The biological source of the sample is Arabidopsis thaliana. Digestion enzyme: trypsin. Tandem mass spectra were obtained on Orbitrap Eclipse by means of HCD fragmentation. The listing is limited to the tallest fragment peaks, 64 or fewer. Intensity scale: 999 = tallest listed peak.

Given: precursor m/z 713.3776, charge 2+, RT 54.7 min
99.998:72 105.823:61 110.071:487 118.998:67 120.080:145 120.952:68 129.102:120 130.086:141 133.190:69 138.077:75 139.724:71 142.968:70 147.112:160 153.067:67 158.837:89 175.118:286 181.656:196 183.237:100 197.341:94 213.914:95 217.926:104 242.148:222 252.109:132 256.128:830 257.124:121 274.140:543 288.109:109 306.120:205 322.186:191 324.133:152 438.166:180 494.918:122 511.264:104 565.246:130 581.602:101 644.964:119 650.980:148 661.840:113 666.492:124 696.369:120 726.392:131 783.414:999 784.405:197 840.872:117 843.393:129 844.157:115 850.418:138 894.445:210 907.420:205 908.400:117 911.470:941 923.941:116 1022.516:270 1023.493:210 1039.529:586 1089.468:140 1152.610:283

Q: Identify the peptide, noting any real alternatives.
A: SSVLQQGGTFVFR
Estimated probability: 99%
Close rivals: -

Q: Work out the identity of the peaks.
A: 783.41 (y7) | 911.47 (y8) | 256.13 (b3-H2O) | 1039.53 (y9) | 274.14 (b3) | 175.12 (y1) | 1152.61 (y10) | 242.15 (LQ internal) | 894.45 (y8-NH3) | 322.19 (y2) | 120.08 (imm. F) | 726.39 (y6) | 257.12 (QQ internal) | 511.26 (y9-H2O^2+)

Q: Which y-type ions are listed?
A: y1, y2, y6, y7, y8, y9 and y10.

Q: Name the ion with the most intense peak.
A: The annotation at m/z 783.414 is y7, which stands for the last 7 residues (GGTFVFR), charge 1+.

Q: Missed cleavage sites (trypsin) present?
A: Zero missed sites.

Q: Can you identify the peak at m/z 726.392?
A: For m/z 726.392, the assignment is y6: the last 6 residues (GTFVFR), charge 1+.